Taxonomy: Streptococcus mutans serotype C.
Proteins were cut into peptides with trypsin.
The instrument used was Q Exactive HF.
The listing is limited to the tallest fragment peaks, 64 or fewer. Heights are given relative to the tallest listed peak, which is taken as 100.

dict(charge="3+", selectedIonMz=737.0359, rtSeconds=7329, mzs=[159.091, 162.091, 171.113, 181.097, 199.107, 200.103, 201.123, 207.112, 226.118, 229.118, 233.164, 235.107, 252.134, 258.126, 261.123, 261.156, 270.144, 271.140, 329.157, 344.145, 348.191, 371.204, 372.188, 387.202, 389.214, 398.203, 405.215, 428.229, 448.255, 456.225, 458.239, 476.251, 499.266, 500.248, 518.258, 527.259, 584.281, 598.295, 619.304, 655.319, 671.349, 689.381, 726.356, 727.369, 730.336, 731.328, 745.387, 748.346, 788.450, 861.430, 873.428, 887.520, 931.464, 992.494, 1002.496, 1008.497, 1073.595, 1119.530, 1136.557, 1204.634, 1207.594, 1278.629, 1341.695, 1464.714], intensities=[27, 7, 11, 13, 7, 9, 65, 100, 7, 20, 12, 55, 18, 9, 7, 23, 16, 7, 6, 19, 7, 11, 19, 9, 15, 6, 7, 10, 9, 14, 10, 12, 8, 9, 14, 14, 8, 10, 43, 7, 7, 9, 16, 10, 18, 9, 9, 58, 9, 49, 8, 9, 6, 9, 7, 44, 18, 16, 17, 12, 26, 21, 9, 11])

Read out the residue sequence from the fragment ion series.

The precursor sits at m/z 737.0359 with charge 3+, so the neutral mass is 2208.086 Da.

y ladder, starting at 19.018 for water plus a proton, read from the C-terminus:
y2 261.156: +242.138 = perhaps E + L/I, or K + N (order unknown)
y3 389.214: +128.058 = Q
y4 518.258: +129.044 = E
y5 619.304: +101.046 = T
y6 748.346: +129.042 = E
y7 861.430: +113.084 = L/I
y8 1008.497: +147.067 = F
y9 1136.557: +128.060 = Q
y10 1207.594: +71.037 = A
y11 1278.629: +71.035 = A
y12 1464.714: +186.085 = W
Delta (MH+ - last y): 744.38 = an unassigned stretch

b ions read from the N-terminal end; the starting point is a proton (1.007):
b2 235.107: +234.100 = perhaps A + Y, or F + S, or H + P (order unknown)
b3 348.191: +113.084 = L/I
b4 405.215: +57.024 = G
b5 476.251: +71.036 = A
b? 745.387: +269.136 = an unassigned stretch
b? 931.464: +186.077 = W
b? 1002.496: +71.032 = A

Sequence with mass gaps: [gap 234.100]LGA[gap 269.136]WAAQFLETEQ[gap 242.138]. Leu and Ile weigh the same, so both are written L.

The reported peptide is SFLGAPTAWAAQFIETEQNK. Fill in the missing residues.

The gap of 234.100 is SF, calculated 234.100.
The gap of 269.136 is PTA, calculated 269.138.
The gap of 242.138 is NK, calculated 242.138.
The whole peptide comes to 2208.085 Da, against 2208.086 measured.

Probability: 99%
Interpreted peaks: 159.09 = Imm-W | 171.11 = internal LG | 181.10 = internal PT-H2O | 199.11 = internal PT | 200.10 = internal AQ | 207.11 = a2 | 226.12 = internal GAP | 235.11 = b2 | 252.13 = internal APT-H2O | 258.13 = internal AW | 261.16 = y2 | 270.14 = internal APT | 271.14 = internal AAQ | 348.19 = b3 | 371.20 = y3-H2O | 372.19 = y3-NH3 | 387.20 = b4-H2O | 389.21 = y3 | 405.22 = b4 | 448.26 = a5 | 456.23 = internal PTAW | 458.24 = b5-H2O | 476.25 = b5 | 500.25 = y4-H2O | 518.26 = y4 | 527.26 = internal PTAWA | 598.30 = internal PTAWAA | 619.30 = y5 | 730.34 = y6-H2O | 745.39 = b8 | 748.35 = y6 | 861.43 = y7 | 931.46 = b9 | 1002.50 = b10 | 1008.50 = y8 | 1119.53 = y9-NH3 | 1136.56 = y9 | 1207.59 = y10 | 1278.63 = y11 | 1464.71 = y12
Likely also present: DLDIENGIHMWVVSDNLLK (3+), giving 229.12 = b2 | 344.15 = b3 | 689.38 = y6 | 788.45 = y7 | 887.52 = y8 | 1073.60 = y9 | 1204.63 = y10 | 1341.70 = y11